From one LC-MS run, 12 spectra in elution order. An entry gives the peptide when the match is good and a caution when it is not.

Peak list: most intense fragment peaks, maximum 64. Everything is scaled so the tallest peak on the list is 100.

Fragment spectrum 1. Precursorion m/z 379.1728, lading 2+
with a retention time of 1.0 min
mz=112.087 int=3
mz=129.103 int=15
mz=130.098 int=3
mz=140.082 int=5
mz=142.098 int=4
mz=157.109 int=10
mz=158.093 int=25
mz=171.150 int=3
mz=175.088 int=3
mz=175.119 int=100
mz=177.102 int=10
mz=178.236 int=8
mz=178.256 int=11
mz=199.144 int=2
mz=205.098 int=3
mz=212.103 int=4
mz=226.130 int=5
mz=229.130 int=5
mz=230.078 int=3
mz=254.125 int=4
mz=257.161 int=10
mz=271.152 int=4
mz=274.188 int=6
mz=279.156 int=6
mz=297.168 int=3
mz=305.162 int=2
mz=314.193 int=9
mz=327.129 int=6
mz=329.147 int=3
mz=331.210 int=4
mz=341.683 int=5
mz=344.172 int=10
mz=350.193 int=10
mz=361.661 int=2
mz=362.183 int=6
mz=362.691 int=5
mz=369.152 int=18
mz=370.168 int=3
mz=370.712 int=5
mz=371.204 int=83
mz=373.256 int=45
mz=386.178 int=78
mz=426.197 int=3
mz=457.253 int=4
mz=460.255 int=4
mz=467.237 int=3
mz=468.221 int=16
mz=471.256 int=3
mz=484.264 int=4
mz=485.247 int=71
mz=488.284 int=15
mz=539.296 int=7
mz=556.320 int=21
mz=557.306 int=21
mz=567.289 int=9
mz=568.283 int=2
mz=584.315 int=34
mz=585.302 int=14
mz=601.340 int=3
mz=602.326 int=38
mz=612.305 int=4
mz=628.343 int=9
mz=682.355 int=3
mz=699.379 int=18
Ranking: unidentified

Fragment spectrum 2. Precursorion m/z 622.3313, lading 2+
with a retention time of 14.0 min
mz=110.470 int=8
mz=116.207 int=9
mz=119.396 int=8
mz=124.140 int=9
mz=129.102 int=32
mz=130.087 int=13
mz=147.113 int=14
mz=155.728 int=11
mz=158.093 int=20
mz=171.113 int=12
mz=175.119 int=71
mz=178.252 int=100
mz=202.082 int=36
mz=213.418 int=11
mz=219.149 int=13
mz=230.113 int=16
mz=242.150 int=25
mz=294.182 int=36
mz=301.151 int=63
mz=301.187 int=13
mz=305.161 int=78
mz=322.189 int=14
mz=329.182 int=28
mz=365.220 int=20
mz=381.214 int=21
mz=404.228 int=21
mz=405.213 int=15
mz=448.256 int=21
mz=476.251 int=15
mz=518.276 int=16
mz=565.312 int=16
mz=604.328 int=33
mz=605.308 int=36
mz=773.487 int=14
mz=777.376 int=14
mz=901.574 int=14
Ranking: not identified

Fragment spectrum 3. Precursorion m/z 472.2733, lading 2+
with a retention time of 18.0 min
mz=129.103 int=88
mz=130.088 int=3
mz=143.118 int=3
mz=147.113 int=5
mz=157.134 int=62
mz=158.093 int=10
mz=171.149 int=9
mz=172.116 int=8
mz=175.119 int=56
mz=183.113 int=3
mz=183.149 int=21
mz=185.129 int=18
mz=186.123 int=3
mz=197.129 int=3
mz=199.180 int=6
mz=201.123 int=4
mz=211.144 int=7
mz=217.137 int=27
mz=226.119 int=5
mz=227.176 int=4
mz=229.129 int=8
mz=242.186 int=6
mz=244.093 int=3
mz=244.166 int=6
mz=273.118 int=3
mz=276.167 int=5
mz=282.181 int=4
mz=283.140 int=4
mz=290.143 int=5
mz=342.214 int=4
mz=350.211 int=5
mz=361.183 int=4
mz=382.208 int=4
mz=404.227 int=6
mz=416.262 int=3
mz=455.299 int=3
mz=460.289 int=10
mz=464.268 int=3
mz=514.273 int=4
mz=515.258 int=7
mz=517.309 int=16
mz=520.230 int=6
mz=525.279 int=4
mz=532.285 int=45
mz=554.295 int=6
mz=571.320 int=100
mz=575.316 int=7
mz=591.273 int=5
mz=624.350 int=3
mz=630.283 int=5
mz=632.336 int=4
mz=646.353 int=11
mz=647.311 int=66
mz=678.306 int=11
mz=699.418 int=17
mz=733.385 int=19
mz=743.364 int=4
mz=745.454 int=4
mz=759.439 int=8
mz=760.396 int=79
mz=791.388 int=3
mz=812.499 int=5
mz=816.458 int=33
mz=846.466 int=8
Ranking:
#1 MLKPLADR (prob. 0.90)
Ion assignments:
mz=129.103 int=88 "?"
mz=130.088 int=3 "?"
mz=143.118 int=3 "?"
mz=147.113 int=5 "?"
mz=157.134 int=62 "?"
mz=158.093 int=10 "y1-NH3+"
mz=171.149 int=9 "?"
mz=172.116 int=8 "?"
mz=175.119 int=56 "y1+"
mz=183.113 int=3 "?"
mz=183.149 int=21 "?"
mz=185.129 int=18 "?"
mz=186.123 int=3 "?"
mz=197.129 int=3 "?"
mz=199.180 int=6 "?"
mz=201.123 int=4 "?"
mz=211.144 int=7 "?"
mz=217.137 int=27 "a2+"
mz=226.119 int=5 "?"
mz=227.176 int=4 "?"
mz=229.129 int=8 "?"
mz=242.186 int=6 "?"
mz=244.093 int=3 "?"
mz=244.166 int=6 "?"
mz=273.118 int=3 "y2-NH3+"
mz=276.167 int=5 "?"
mz=282.181 int=4 "internal-PLA"
mz=283.140 int=4 "?"
mz=290.143 int=5 "y2+"
mz=342.214 int=4 "?"
mz=350.211 int=5 "y6++"
mz=361.183 int=4 "y3+"
mz=382.208 int=4 "?"
mz=404.227 int=6 "?"
mz=416.262 int=3 "?"
mz=455.299 int=3 "?"
mz=460.289 int=10 "?"
mz=464.268 int=3 "?"
mz=514.273 int=4 "?"
mz=515.258 int=7 "?"
mz=517.309 int=16 "?"
mz=520.230 int=6 "?"
mz=525.279 int=4 "?"
mz=532.285 int=45 "?"
mz=554.295 int=6 "y5-NH3+"
mz=571.320 int=100 "y5+"
mz=575.316 int=7 "?"
mz=591.273 int=5 "?"
mz=624.350 int=3 "?"
mz=630.283 int=5 "?"
mz=632.336 int=4 "?"
mz=646.353 int=11 "?"
mz=647.311 int=66 "?"
mz=678.306 int=11 "?"
mz=699.418 int=17 "y6+"
mz=733.385 int=19 "?"
mz=743.364 int=4 "?"
mz=745.454 int=4 "?"
mz=759.439 int=8 "?"
mz=760.396 int=79 "?"
mz=791.388 int=3 "?"
mz=812.499 int=5 "y7+"
mz=816.458 int=33 "?"
mz=846.466 int=8 "?"
Likely interfering peptide: KGLADTALR, charge 2, m/z 472.78; its peaks: b2+ at 186.123, y4+ at 460.289, y5+ at 575.316, y6+ at 646.353, y7+ at 759.439, y8+ at 816.458

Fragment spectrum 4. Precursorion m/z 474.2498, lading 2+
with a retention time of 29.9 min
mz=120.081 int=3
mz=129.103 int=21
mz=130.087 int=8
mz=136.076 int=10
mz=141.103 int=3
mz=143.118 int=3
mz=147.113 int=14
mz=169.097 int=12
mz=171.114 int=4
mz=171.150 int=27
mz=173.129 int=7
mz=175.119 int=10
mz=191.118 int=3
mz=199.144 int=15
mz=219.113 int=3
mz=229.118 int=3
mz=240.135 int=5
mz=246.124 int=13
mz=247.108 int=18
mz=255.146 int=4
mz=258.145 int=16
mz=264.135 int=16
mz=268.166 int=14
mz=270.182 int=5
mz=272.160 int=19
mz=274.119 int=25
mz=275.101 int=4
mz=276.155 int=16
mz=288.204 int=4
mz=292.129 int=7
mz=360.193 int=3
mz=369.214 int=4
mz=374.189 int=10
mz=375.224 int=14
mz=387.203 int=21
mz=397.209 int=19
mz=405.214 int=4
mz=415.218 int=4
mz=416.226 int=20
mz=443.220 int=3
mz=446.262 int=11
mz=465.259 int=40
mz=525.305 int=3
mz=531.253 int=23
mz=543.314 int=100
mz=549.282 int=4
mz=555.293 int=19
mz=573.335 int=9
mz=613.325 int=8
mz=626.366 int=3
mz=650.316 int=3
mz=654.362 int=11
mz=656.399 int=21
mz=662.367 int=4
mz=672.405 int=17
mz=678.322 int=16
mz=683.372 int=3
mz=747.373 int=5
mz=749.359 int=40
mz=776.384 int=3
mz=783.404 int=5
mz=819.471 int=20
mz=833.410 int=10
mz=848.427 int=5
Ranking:
#1 IGYGLMHR picked at isotope +1 (prob. 0.35)
#2 GEVIMVSGR (prob. 0.25)
Another sequence also explains some of the peaks.
Ion assignments, assuming the first:
mz=120.081 int=3 "?"
mz=129.103 int=21 "?"
mz=130.087 int=8 "?"
mz=136.076 int=10 "immonium Y"
mz=141.103 int=3 "?"
mz=143.118 int=3 "a2+"
mz=147.113 int=14 "?"
mz=169.097 int=12 "?"
mz=171.114 int=4 "b2+"
mz=171.150 int=27 "?"
mz=173.129 int=7 "?"
mz=175.119 int=10 "y1+"
mz=191.118 int=3 "?"
mz=199.144 int=15 "?"
mz=219.113 int=3 "?"
mz=229.118 int=3 "?"
mz=240.135 int=5 "?"
mz=246.124 int=13 "?"
mz=247.108 int=18 "?"
mz=255.146 int=4 "?"
mz=258.145 int=16 "?"
mz=264.135 int=16 "?"
mz=268.166 int=14 "?"
mz=270.182 int=5 "?"
mz=272.160 int=19 "?"
mz=274.119 int=25 "?"
mz=275.101 int=4 "?"
mz=276.155 int=16 "?"
mz=288.204 int=4 "?"
mz=292.129 int=7 "?"
mz=360.193 int=3 "?"
mz=369.214 int=4 "?"
mz=374.189 int=10 "?"
mz=375.224 int=14 "?"
mz=387.203 int=21 "?"
mz=397.209 int=19 "?"
mz=405.214 int=4 "?"
mz=415.218 int=4 "?"
mz=416.226 int=20 "?"
mz=443.220 int=3 "y3+"
mz=446.262 int=11 "?"
mz=465.259 int=40 "?"
mz=525.305 int=3 "?"
mz=531.253 int=23 "?"
mz=543.314 int=100 "?"
mz=549.282 int=4 "?"
mz=555.293 int=19 "?"
mz=573.335 int=9 "?"
mz=613.325 int=8 "y5+"
mz=626.366 int=3 "?"
mz=650.316 int=3 "?"
mz=654.362 int=11 "?"
mz=656.399 int=21 "?"
mz=662.367 int=4 "?"
mz=672.405 int=17 "?"
mz=678.322 int=16 "?"
mz=683.372 int=3 "?"
mz=747.373 int=5 "?"
mz=749.359 int=40 "?"
mz=776.384 int=3 "y6+"
mz=783.404 int=5 "?"
mz=819.471 int=20 "?"
mz=833.410 int=10 "y7+"
mz=848.427 int=5 "?"
Likely interfering peptide: QYIPAVEK, charge 2, m/z 474.27; its peaks: y1+ at 147.113, y2+ at 276.155, b2+ at 292.129, y3+ at 375.224, b3+ at 405.214, y4+ at 446.262, y5+ at 543.314, y6+ at 656.399

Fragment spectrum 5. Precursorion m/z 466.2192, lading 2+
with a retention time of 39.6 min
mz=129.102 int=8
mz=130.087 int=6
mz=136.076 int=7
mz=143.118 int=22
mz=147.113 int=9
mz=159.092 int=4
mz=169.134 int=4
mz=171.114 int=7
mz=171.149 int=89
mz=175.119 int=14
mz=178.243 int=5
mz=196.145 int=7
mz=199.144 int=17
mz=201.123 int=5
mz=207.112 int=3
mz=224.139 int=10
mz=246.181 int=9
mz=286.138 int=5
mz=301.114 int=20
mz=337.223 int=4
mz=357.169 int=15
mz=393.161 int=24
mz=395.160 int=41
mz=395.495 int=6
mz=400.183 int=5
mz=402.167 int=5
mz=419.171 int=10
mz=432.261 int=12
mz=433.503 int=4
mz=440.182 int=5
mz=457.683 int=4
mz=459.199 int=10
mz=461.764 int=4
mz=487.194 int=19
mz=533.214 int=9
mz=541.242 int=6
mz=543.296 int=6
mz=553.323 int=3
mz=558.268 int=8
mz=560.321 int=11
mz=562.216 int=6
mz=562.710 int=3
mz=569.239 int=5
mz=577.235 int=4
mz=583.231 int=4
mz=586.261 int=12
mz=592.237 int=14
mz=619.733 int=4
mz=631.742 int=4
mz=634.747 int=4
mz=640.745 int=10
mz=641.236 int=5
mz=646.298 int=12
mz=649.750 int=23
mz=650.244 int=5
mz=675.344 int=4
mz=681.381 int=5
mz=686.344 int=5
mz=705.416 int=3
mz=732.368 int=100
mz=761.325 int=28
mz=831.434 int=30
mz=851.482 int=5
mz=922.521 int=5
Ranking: no peptide assigned
A peptide near this m/z would explain some peaks: VVGDQWVK, charge 2, m/z 465.76; its peaks: y1+ at 147.113, b2+ at 199.144, y2+ at 246.181, y3+ at 432.261, y4+ at 560.321, y5+ at 675.344, y6+ at 732.368, y7+ at 831.434

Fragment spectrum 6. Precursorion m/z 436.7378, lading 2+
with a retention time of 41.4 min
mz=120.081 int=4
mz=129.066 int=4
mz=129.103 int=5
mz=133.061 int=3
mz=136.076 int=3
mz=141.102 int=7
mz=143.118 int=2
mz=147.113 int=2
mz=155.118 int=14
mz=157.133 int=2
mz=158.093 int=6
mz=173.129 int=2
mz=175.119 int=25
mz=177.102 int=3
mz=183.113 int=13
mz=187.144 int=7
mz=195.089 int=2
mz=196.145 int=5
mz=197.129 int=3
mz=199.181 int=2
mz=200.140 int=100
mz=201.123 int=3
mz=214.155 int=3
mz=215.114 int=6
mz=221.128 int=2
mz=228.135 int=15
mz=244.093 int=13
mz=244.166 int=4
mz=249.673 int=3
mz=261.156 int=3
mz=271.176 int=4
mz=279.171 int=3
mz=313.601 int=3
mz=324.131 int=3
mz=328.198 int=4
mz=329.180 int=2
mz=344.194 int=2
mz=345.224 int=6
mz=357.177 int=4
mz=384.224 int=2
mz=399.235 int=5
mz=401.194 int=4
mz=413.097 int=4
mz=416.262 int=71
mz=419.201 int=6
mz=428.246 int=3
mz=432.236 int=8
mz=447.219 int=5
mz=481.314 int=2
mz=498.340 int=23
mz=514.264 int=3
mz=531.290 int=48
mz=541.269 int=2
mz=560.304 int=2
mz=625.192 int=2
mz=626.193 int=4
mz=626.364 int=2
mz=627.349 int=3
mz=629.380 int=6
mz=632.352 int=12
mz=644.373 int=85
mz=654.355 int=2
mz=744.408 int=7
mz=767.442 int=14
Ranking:
#1 GADMPLIR (prob. 0.65)
Ion assignments:
mz=120.081 int=4 "?"
mz=129.066 int=4 "b2+"
mz=129.103 int=5 "?"
mz=133.061 int=3 "?"
mz=136.076 int=3 "?"
mz=141.102 int=7 "?"
mz=143.118 int=2 "?"
mz=147.113 int=2 "?"
mz=155.118 int=14 "?"
mz=157.133 int=2 "?"
mz=158.093 int=6 "y1-NH3+"
mz=173.129 int=2 "?"
mz=175.119 int=25 "y1+"
mz=177.102 int=3 "?"
mz=183.113 int=13 "?"
mz=187.144 int=7 "?"
mz=195.089 int=2 "?"
mz=196.145 int=5 "?"
mz=197.129 int=3 "?"
mz=199.181 int=2 "?"
mz=200.140 int=100 "?"
mz=201.123 int=3 "?"
mz=214.155 int=3 "?"
mz=215.114 int=6 "?"
mz=221.128 int=2 "?"
mz=228.135 int=15 "?"
mz=244.093 int=13 "b3+"
mz=244.166 int=4 "?"
mz=249.673 int=3 "y4++"
mz=261.156 int=3 "?"
mz=271.176 int=4 "y2-NH3+"
mz=279.171 int=3 "?"
mz=313.601 int=3 "?"
mz=324.131 int=3 "?"
mz=328.198 int=4 "?"
mz=329.180 int=2 "?"
mz=344.194 int=2 "?"
mz=345.224 int=6 "?"
mz=357.177 int=4 "?"
mz=384.224 int=2 "?"
mz=399.235 int=5 "?"
mz=401.194 int=4 "?"
mz=413.097 int=4 "?"
mz=416.262 int=71 "?"
mz=419.201 int=6 "?"
mz=428.246 int=3 "?"
mz=432.236 int=8 "?"
mz=447.219 int=5 "?"
mz=481.314 int=2 "y4-NH3+"
mz=498.340 int=23 "y4+"
mz=514.264 int=3 "?"
mz=531.290 int=48 "?"
mz=541.269 int=2 "?"
mz=560.304 int=2 "?"
mz=625.192 int=2 "?"
mz=626.193 int=4 "?"
mz=626.364 int=2 "?"
mz=627.349 int=3 "?"
mz=629.380 int=6 "y5+"
mz=632.352 int=12 "?"
mz=644.373 int=85 "?"
mz=654.355 int=2 "?"
mz=744.408 int=7 "y6+"
mz=767.442 int=14 "?"

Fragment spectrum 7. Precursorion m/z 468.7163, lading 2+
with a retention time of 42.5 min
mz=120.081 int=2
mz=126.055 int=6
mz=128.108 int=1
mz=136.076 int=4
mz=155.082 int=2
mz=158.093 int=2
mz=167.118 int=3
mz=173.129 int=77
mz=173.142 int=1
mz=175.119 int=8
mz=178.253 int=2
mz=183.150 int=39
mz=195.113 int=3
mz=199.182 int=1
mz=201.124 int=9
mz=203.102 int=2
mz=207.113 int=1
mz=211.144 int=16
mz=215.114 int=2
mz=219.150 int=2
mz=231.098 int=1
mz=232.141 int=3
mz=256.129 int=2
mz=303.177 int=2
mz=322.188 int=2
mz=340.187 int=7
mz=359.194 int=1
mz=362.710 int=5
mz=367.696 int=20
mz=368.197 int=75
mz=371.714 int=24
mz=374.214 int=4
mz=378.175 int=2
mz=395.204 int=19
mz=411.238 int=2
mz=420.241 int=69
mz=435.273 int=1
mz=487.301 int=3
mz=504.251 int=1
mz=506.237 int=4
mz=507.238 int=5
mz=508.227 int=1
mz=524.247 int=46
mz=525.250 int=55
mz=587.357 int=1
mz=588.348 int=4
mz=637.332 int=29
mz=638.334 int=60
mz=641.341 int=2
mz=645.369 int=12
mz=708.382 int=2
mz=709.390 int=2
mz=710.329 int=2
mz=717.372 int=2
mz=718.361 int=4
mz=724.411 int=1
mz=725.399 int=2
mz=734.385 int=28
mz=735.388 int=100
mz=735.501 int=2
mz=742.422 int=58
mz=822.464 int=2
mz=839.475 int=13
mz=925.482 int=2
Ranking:
#1 EPDC[+57.0215]LFR (prob. 0.45)
Ion assignments:
mz=120.081 int=2 "immonium F"
mz=126.055 int=6 "?"
mz=128.108 int=1 "?"
mz=136.076 int=4 "?"
mz=155.082 int=2 "?"
mz=158.093 int=2 "y1-NH3+"
mz=167.118 int=3 "?"
mz=173.129 int=77 "?"
mz=173.142 int=1 "?"
mz=175.119 int=8 "y1+"
mz=178.253 int=2 "?"
mz=183.150 int=39 "?"
mz=195.113 int=3 "?"
mz=199.182 int=1 "?"
mz=201.124 int=9 "?"
mz=203.102 int=2 "?"
mz=207.113 int=1 "?"
mz=211.144 int=16 "?"
mz=215.114 int=2 "?"
mz=219.150 int=2 "?"
mz=231.098 int=1 "?"
mz=232.141 int=3 "?"
mz=256.129 int=2 "?"
mz=303.177 int=2 "?"
mz=322.188 int=2 "y2+"
mz=340.187 int=7 "?"
mz=359.194 int=1 "?"
mz=362.710 int=5 "?"
mz=367.696 int=20 "?"
mz=368.197 int=75 "?"
mz=371.714 int=24 "?"
mz=374.214 int=4 "?"
mz=378.175 int=2 "?"
mz=395.204 int=19 "?"
mz=411.238 int=2 "?"
mz=420.241 int=69 "?"
mz=435.273 int=1 "y3+"
mz=487.301 int=3 "?"
mz=504.251 int=1 "?"
mz=506.237 int=4 "?"
mz=507.238 int=5 "?"
mz=508.227 int=1 "?"
mz=524.247 int=46 "?"
mz=525.250 int=55 "?"
mz=587.357 int=1 "?"
mz=588.348 int=4 "?"
mz=637.332 int=29 "?"
mz=638.334 int=60 "?"
mz=641.341 int=2 "?"
mz=645.369 int=12 "?"
mz=708.382 int=2 "?"
mz=709.390 int=2 "?"
mz=710.329 int=2 "y5+"
mz=717.372 int=2 "?"
mz=718.361 int=4 "?"
mz=724.411 int=1 "?"
mz=725.399 int=2 "?"
mz=734.385 int=28 "?"
mz=735.388 int=100 "?"
mz=735.501 int=2 "?"
mz=742.422 int=58 "?"
mz=822.464 int=2 "?"
mz=839.475 int=13 "?"
mz=925.482 int=2 "?"

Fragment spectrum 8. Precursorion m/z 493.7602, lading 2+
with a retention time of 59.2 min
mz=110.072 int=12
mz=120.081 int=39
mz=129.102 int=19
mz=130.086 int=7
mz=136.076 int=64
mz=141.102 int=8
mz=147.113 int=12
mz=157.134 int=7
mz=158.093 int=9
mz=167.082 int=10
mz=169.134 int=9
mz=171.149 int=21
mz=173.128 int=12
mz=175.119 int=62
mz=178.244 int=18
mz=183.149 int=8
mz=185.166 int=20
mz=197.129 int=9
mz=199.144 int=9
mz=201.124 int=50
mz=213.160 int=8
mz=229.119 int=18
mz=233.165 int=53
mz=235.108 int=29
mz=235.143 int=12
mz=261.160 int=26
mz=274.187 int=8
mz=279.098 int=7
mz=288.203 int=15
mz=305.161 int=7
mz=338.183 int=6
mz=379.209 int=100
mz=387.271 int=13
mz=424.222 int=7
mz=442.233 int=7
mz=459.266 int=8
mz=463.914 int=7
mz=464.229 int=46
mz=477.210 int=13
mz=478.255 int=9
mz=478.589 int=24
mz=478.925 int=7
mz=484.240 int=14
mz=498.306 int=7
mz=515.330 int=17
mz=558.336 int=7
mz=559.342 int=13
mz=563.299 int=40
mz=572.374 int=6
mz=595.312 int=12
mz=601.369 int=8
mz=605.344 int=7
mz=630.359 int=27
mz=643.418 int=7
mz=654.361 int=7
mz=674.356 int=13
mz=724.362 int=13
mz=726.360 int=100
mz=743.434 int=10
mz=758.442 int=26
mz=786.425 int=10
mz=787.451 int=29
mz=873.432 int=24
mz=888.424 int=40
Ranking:
#1 LFYVGMTR (prob. 0.90)
Ion assignments:
mz=110.072 int=12 "?"
mz=120.081 int=39 "immonium F"
mz=129.102 int=19 "?"
mz=130.086 int=7 "?"
mz=136.076 int=64 "immonium Y"
mz=141.102 int=8 "?"
mz=147.113 int=12 "?"
mz=157.134 int=7 "?"
mz=158.093 int=9 "y1-NH3+"
mz=167.082 int=10 "?"
mz=169.134 int=9 "?"
mz=171.149 int=21 "?"
mz=173.128 int=12 "?"
mz=175.119 int=62 "y1+"
mz=178.244 int=18 "?"
mz=183.149 int=8 "?"
mz=185.166 int=20 "?"
mz=197.129 int=9 "?"
mz=199.144 int=9 "?"
mz=201.124 int=50 "?"
mz=213.160 int=8 "?"
mz=229.119 int=18 "?"
mz=233.165 int=53 "a2+"
mz=235.108 int=29 "?"
mz=235.143 int=12 "?"
mz=261.160 int=26 "b2+"
mz=274.187 int=8 "?"
mz=279.098 int=7 "?"
mz=288.203 int=15 "?"
mz=305.161 int=7 "?"
mz=338.183 int=6 "?"
mz=379.209 int=100 "?"
mz=387.271 int=13 "?"
mz=424.222 int=7 "b3+"
mz=442.233 int=7 "?"
mz=459.266 int=8 "?"
mz=463.914 int=7 "?"
mz=464.229 int=46 "y4+"
mz=477.210 int=13 "?"
mz=478.255 int=9 "?"
mz=478.589 int=24 "?"
mz=478.925 int=7 "?"
mz=484.240 int=14 "?"
mz=498.306 int=7 "?"
mz=515.330 int=17 "?"
mz=558.336 int=7 "?"
mz=559.342 int=13 "?"
mz=563.299 int=40 "y5+"
mz=572.374 int=6 "?"
mz=595.312 int=12 "?"
mz=601.369 int=8 "?"
mz=605.344 int=7 "?"
mz=630.359 int=27 "?"
mz=643.418 int=7 "?"
mz=654.361 int=7 "?"
mz=674.356 int=13 "?"
mz=724.362 int=13 "?"
mz=726.360 int=100 "y6+"
mz=743.434 int=10 "?"
mz=758.442 int=26 "?"
mz=786.425 int=10 "?"
mz=787.451 int=29 "?"
mz=873.432 int=24 "y7+"
mz=888.424 int=40 "?"

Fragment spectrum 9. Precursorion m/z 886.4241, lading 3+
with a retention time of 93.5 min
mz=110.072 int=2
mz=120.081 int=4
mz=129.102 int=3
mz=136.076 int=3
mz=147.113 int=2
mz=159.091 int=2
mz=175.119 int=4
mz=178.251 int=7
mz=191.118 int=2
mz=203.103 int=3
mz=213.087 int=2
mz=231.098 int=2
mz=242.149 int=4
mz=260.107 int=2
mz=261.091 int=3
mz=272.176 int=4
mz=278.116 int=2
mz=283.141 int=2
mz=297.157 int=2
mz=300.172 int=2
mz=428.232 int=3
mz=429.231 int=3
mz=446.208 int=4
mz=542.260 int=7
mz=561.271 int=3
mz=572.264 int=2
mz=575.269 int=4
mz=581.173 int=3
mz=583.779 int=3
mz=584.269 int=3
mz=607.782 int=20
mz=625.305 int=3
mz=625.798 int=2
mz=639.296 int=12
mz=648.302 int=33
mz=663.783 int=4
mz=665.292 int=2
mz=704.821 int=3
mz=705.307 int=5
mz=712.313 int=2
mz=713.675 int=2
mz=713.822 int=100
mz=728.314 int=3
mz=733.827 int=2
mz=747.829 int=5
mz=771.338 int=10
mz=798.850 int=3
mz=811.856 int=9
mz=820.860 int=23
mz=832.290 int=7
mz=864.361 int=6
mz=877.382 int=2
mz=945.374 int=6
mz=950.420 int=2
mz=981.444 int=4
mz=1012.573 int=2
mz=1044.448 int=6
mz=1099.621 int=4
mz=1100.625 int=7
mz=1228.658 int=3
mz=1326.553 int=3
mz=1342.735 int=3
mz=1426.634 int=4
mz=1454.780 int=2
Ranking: not identified

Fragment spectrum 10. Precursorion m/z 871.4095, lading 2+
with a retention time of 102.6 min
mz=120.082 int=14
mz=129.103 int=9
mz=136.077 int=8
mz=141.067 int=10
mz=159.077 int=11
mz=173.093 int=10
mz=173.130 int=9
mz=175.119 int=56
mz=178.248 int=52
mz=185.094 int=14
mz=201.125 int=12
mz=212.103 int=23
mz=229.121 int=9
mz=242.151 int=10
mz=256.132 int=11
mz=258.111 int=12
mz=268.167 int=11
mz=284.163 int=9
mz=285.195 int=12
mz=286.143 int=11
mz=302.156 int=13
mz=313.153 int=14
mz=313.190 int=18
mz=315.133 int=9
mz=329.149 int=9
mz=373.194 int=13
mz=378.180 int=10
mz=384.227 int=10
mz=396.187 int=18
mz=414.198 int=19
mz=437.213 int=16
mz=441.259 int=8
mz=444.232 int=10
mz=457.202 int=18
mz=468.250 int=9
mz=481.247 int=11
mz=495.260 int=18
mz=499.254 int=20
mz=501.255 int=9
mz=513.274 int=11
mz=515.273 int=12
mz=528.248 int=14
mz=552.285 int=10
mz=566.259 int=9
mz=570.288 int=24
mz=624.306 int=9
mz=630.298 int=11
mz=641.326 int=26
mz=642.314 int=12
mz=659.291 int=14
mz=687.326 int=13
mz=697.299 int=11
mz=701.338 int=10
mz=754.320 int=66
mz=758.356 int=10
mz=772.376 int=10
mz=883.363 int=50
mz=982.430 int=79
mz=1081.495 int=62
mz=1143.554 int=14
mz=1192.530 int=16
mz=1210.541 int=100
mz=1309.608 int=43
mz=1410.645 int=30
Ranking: unknown
A peptide near this m/z would explain some peaks: GTATTVEVVEGMEFDR, charge 2, m/z 870.91; its peaks: b2+ at 159.077, y1+ at 175.119, y3+ at 437.213, y4+ at 566.259, y5+ at 697.299, y6+ at 754.320, y7+ at 883.363, y8+ at 982.430, y9+ at 1081.495, y10+ at 1210.541, y11+ at 1309.608

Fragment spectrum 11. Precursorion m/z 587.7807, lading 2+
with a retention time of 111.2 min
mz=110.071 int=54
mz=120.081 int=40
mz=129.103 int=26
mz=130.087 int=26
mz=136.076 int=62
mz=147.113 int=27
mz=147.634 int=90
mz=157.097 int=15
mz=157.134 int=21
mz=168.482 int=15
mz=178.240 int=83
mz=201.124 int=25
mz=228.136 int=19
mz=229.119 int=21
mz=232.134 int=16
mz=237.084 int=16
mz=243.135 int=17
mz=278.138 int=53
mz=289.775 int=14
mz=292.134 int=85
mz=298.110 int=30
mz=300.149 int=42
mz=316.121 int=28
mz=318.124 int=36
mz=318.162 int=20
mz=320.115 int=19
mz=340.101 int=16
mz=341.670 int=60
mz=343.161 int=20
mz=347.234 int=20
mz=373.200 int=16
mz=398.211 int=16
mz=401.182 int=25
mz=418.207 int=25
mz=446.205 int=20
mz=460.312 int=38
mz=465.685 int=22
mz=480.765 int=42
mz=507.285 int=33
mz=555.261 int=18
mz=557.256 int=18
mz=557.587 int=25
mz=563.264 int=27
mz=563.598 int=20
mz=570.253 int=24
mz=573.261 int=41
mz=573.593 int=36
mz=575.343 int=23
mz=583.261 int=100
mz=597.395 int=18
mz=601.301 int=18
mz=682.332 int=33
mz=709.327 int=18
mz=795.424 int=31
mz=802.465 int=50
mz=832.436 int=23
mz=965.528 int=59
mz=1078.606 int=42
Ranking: no confident match

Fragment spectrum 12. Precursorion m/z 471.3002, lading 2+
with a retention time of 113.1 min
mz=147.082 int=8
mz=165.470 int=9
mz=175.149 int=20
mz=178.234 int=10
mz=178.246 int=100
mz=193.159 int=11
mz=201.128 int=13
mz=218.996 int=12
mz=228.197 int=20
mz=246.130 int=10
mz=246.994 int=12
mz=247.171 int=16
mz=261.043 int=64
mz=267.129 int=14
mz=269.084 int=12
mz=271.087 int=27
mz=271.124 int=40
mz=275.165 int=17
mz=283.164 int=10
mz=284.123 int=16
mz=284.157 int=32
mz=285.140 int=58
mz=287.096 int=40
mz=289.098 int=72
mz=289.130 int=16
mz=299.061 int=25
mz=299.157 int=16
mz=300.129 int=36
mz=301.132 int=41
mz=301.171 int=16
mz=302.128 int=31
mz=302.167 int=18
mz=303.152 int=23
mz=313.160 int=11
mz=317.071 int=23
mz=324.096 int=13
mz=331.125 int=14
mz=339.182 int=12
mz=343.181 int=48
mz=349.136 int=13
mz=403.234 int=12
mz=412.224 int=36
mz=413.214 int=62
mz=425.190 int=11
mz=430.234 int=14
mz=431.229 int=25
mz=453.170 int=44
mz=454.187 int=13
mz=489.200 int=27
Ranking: unknown

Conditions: Sample source (organism): Moorella thermoacetica ATCC 39073. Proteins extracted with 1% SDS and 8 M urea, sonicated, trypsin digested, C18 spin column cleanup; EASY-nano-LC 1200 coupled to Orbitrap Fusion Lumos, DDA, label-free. Experimental condition: strain: ATCC 39073. The proteins had been digested by trypsin. Instrument: Orbitrap Fusion Lumos (fragmentation by HCD).